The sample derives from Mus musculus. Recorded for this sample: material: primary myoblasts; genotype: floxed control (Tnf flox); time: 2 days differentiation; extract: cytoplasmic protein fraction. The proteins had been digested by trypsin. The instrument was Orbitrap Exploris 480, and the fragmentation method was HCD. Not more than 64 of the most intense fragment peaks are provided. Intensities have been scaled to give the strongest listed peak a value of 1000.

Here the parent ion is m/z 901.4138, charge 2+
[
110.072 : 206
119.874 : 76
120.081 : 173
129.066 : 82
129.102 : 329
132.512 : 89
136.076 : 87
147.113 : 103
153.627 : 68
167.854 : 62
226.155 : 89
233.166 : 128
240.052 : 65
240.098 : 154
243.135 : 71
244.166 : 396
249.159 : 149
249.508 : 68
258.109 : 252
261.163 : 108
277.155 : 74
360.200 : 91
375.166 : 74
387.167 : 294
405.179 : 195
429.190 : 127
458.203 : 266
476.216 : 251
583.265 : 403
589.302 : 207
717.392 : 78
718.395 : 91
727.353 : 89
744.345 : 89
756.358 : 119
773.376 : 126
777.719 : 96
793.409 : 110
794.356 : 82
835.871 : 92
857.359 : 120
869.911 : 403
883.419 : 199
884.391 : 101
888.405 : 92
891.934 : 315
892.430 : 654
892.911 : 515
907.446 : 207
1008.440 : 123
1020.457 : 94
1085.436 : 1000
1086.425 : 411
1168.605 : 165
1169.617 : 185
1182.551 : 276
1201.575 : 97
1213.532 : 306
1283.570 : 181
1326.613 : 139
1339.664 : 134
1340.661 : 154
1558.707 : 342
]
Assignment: EQFALKPMNC(cam)PGHC(cam)L [almost certain]
Molecular formula: C77H120N22O22S3 | Intensity explained: 39% | Bond coverage: 8 of 14 | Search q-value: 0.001 | From protein: Threonine--tRNA ligase 1, cytoplasmic (Tars1, Q9D0R2) | Taxon: Mus musculus | Measured neutral mass: 1800.813 Da | Termini: one end was not made by the enzyme | Order not fixed by the main ion series: E1-Q2, P7-C10, P11-G12, H13-C14
Identified fragments:
  110.072 imm H
  120.081 imm F
  240.098 b2-H2O
  258.109 b2
  387.167 b3-H2O
  405.179 b3
  429.190 y3
  458.203 b4-H2O
  476.216 b4
  583.265 y5
  589.302 b5
  717.392 b6
  835.871 b14++
  892.911 parent-NH3++
  1085.436 y9
  1213.532 y10
  1326.613 y11